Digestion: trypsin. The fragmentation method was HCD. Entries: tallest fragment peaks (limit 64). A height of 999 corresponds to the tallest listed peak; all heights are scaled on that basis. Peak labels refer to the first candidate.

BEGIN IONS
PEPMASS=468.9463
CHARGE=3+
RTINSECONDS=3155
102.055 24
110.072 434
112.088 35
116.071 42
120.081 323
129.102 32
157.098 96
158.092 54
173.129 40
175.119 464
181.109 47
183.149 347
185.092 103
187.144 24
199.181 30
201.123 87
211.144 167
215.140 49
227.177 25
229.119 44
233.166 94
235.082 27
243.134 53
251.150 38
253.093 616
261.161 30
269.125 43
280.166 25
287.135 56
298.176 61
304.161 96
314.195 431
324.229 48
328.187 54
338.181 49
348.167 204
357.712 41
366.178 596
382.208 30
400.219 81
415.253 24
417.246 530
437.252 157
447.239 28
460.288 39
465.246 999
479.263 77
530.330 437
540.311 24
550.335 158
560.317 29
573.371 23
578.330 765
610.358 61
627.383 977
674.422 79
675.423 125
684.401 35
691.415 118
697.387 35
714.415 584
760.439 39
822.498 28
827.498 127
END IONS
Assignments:
- 175.12: y1
- 304.16: y2
- 417.25: y3
- 530.33: y4
- 627.38: y5
- 314.20: y5++
- 714.42: y6
- 357.71: y6++
- 827.50: y7
- 253.09: b2
- 366.18: b3
- 465.25: b4
- 578.33: b5
- 691.42: b6
- 158.09: y1-NH3
- 287.14: y2-NH3
- 400.22: y3-NH3
- 610.36: y5-NH3
- 697.39: y6-NH3
- 235.08: b2-H2O
- 348.17: b3-H2O
- 447.24: b4-H2O
- 560.32: b5-H2O
- 760.44: b7-H2O
- 338.18: a3
- 437.25: a4
- 550.34: a5
- 157.10: int SP-CO
- 173.13: int IS-CO
- 183.15: int PI-CO
- 185.09: int SP
- 199.18: int II-CO
- 201.12: int IS
- 211.14: int PI
- 215.14: int LE-CO
- 227.18: int II
- 229.12: int DI
- 243.13: int LE
- 280.17: int ISP-H2O
- 298.18: int ISP
- 324.23: int PIL
- 328.19: int DIV
- 102.06: imm. E
- 110.07: imm. H
- 112.09: imm. R-NH3
Match: HDIVIISPILER - confident
Modified residues: none
Chemical formula: C64H109N17O18
Calculated mass: 1403.8136 Da
Intensity explained: 89%
Precursor neutral mass: 1403.817 Da
Order not fixed by the main ion series: H1-D2